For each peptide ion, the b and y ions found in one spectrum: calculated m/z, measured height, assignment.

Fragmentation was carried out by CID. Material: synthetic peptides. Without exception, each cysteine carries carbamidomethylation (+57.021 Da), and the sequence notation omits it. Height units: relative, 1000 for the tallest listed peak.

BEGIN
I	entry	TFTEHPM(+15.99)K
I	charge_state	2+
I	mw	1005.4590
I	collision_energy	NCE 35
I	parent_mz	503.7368
m/z,Relative,assignment
147.11,20,y1
249.12,290,b2
264.63,10,y4++
294.15,30,y2
308.64,20,b5++
329.15,10,y5++
350.17,60,b3
357.17,30,b6++
379.68,190,y6++
391.20,440,y3
430.68,30,b7++
453.21,180,y7++
479.21,100,b4
528.26,190,y4
616.27,280,b5
657.30,140,y5
713.33,20,b6
758.35,1000,y6
860.36,70,b7
END

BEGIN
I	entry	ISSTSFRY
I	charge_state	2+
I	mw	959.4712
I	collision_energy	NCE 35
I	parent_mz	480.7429
m/z,Relative,assignment
182.08,146,y1
201.12,354,b2
288.16,12,b3
338.18,49,y2
380.68,49,y6++
389.20,73,b4
390.21,183,b7++
424.20,24,y7++
485.25,61,y3
572.28,268,y4
673.33,146,y5
760.36,1000,y6
779.40,195,b7
847.39,256,y7
END

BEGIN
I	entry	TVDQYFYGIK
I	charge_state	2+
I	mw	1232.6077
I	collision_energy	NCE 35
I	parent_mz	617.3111
m/z,Relative,assignment
201.12,120,b2
260.20,10,y2
316.15,50,b3
317.22,70,y3
444.21,40,b4
480.28,100,y4
517.25,110,y8++
566.79,30,y9++
607.27,50,b5
627.35,140,y5
754.34,30,b6
790.41,200,y6
917.40,40,b7
918.47,130,y7
974.43,10,b8
1033.50,1000,y8
1087.51,90,b9
END

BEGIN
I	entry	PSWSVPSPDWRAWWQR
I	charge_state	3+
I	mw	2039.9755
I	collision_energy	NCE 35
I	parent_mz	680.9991
m/z,Relative,assignment
371.17,20,b3
458.20,20,b4
544.78,270,y7++
557.27,70,b5
650.82,20,y9++
654.32,40,b6
694.34,10,y10++
742.86,1000,y11++
792.40,90,y12++
835.91,190,y13++
928.95,250,y14++
953.44,50,b9
972.47,100,y15++
END

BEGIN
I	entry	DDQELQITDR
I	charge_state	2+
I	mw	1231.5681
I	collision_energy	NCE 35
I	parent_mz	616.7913
m/z,Relative,assignment
175.12,42,y1
231.06,306,b2
290.15,292,y2
316.67,42,y5++
359.12,458,b3
373.21,153,y6++
391.19,931,y3
437.74,111,y7++
488.16,458,b4
501.76,500,y8++
504.28,958,y4
559.28,222,y9++
601.25,889,b5
632.34,1000,y5
729.30,375,b6
745.42,653,y6
842.39,611,b7
874.46,403,y7
943.44,292,b8
1002.52,278,y8
1058.46,69,b9
END

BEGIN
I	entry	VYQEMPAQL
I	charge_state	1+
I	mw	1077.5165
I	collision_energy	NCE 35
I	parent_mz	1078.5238
m/z,Relative,assignment
391.20,20,b3
428.25,920,y4
520.24,70,b4
559.29,160,y5
651.28,360,b5
688.33,60,y6
748.33,50,b6
816.39,150,y7
819.37,170,b7
947.43,1000,b8
END

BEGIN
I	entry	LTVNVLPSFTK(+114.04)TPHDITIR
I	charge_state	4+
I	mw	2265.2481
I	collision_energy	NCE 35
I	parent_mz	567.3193
m/z,Relative,assignment
215.14,60,b2
314.21,10,b3
377.71,10,y6++
398.89,10,y9+++
426.24,40,y7++
428.25,20,b4
432.57,50,y10+++
476.76,20,y8++
481.60,100,y11+++
502.33,10,y4
510.61,80,y12+++
527.32,170,b5
542.96,1000,y13+++
550.64,10,b14+++
580.65,120,y14+++
597.83,50,y9++
613.68,20,y15+++
617.36,10,y5
640.40,60,b6
648.36,120,y10++
651.69,70,y16+++
684.71,650,y17+++
718.40,50,y18+++
721.89,60,y11++
737.46,40,b7
756.92,10,b13++
765.41,30,y12++
813.93,560,y13++
824.49,20,b8
870.48,20,y14++
920.01,10,y15++
END

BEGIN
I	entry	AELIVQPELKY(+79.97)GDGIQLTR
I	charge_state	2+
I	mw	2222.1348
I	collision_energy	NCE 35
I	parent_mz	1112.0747
m/z,Relative,assignment
314.17,20,b3
389.25,20,y3
427.26,70,b4
517.31,60,y4
526.32,50,b5
630.39,10,y5
654.38,50,b6
672.34,30,y11++
687.41,620,y6
736.86,20,y12++
785.39,210,y13++
802.44,40,y7
849.42,10,y14++
859.46,140,y8
880.48,30,b8
898.95,160,y15++
955.49,160,y16++
993.56,30,b9
1012.03,260,y17++
1076.56,30,y18++
1102.49,160,y9
1230.59,110,y10
1343.67,120,y11
1364.69,40,b11
1421.71,30,b12
1472.71,60,y12
1536.73,370,b13
1569.77,1000,y13
1697.83,10,y14
1706.84,40,b15
1796.89,70,y15
1834.90,20,b16
1947.98,10,b17
END

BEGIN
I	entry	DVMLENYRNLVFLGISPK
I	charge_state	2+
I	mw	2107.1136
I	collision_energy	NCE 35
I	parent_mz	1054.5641
m/z,Relative,assignment
331.20,181,y3
346.14,42,b3
444.28,69,y4
459.23,83,b4
487.31,42,y9++
501.30,292,y5
544.33,14,y10++
568.26,42,b9++
588.27,56,b5
614.39,236,y6
622.38,56,y11++
624.81,222,b10++
674.34,97,b11++
702.31,97,b6
703.91,28,y12++
747.87,111,b12++
761.46,736,y7
804.42,56,b13++
825.45,139,y14++
832.93,111,b14++
860.52,208,y8
865.38,139,b7
882.00,139,y15++
889.47,111,b15++
932.98,97,b16++
947.52,292,y16++
973.61,83,y9
981.51,111,b17++
997.05,819,y17++
1021.48,264,b8
1087.65,125,y10
1135.52,125,b9
1243.75,111,y11
1248.60,278,b10
1347.67,1000,b11
1406.82,153,y12
1494.74,528,b12
1520.86,125,y13
1607.83,583,b13
1649.90,28,y14
1664.85,167,b14
1762.98,42,y15
1777.93,681,b15
1864.96,736,b16
1894.03,14,y16
1962.02,42,b17
END

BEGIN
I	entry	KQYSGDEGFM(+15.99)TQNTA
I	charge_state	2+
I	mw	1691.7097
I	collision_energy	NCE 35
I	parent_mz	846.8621
m/z,Relative,assignment
305.15,40,y3
420.22,90,b3
433.20,10,y4
507.26,60,b4
534.25,100,y5
564.28,50,b5
580.24,10,b10++
679.30,200,b6
681.29,120,y6
694.79,90,b12++
751.81,310,b13++
802.34,1000,b14++
808.35,300,b7
828.36,320,y7
865.37,70,b8
885.38,120,y8
1012.44,230,b9
1014.42,150,y9
1129.45,50,y10
1159.47,280,b10
1186.47,80,y11
1260.52,150,b11
1273.50,120,y12
1388.58,310,b12
1436.56,70,y13
1502.62,20,b13
END

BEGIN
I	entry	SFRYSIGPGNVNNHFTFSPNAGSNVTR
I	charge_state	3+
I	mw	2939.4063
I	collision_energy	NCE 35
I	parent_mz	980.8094
m/z,Relative,assignment
375.24,10,y3
391.21,40,b3
458.24,40,y9++
483.25,10,b9++
489.28,20,y4
501.75,10,y10++
540.27,10,b10++
554.27,70,b4
575.29,10,y11++
576.31,40,y5
589.80,50,b11++
633.33,130,y6
641.30,80,b5
646.82,20,b12++
699.34,40,y13++
703.84,20,b13++
704.37,80,y7
754.39,300,b6
767.87,80,y14++
772.37,510,b14++
811.41,210,b7
818.41,70,y8
824.89,70,y15++
845.91,790,b15++
881.92,60,y16++
896.43,440,b16++
908.46,60,b8
915.46,1000,y9
931.45,70,y17++
965.48,120,b9
969.97,840,b17++
988.47,40,y18++
1002.50,610,y10
1013.48,290,b18++
1016.98,20,y19++
1062.01,30,b19++
1065.51,160,y20++
1079.53,100,b10
1094.02,270,y21++
1119.03,40,b20++
1149.56,450,y11
1150.56,390,y22++
1154.55,90,b21++
1178.60,140,b11
1183.06,60,b22++
1194.08,50,y23++
1226.58,30,b23++
1250.61,810,y12
1275.61,80,y24++
1283.60,50,b24++
1292.64,120,b12
1333.13,30,b25++
1353.66,20,y25++
1383.65,50,b26++
1397.68,430,y13
1406.68,170,b13
1534.74,50,y14
1543.74,50,b14
1648.78,20,y15
1690.81,10,b15
1762.83,20,y16
END

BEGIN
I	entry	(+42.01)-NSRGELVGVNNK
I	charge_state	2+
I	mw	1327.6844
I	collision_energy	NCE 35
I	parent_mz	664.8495
m/z,Relative,assignment
244.09,90,b2
261.16,100,y2
315.68,20,y6++
372.22,30,y7++
375.20,290,y3
400.19,100,b3
428.22,60,b8++
436.75,10,y8++
457.22,100,b4
465.26,60,y9++
474.27,60,y4
477.75,60,b9++
531.29,610,y5
534.78,50,b10++
543.31,110,y10++
586.26,340,b5
586.82,180,y11++
591.80,110,b11++
630.36,210,y6
699.34,380,b6
743.44,160,y7
798.41,1000,b7
855.43,360,b8
872.48,50,y8
929.51,80,y9
954.50,740,b9
1068.54,310,b10
1085.61,10,y10
1172.64,50,y11
1182.59,130,b11
END

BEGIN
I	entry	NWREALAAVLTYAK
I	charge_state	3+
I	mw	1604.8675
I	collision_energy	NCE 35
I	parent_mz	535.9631
m/z,Relative,assignment
218.15,40,y2
229.12,10,b3++
298.18,30,y5++
301.13,10,b2
329.16,20,b5++
347.71,140,y6++
381.21,310,y3
383.23,130,y7++
385.70,150,b6++
418.75,190,y8++
421.22,350,b7++
456.74,650,b8++
457.23,340,b3
475.29,70,y9++
482.26,750,y4
506.27,950,b9++
562.81,430,b10++
575.33,10,y11++
586.27,20,b4
595.34,1000,y5
613.34,250,b11++
653.38,150,y12++
657.31,100,b5
694.41,610,y6
694.87,240,b12++
730.39,200,b13++
746.42,30,y13++
765.45,370,y7
770.39,200,b6
836.49,160,y8
841.43,150,b7
912.47,210,b8
949.57,20,y9
1011.54,60,b9
END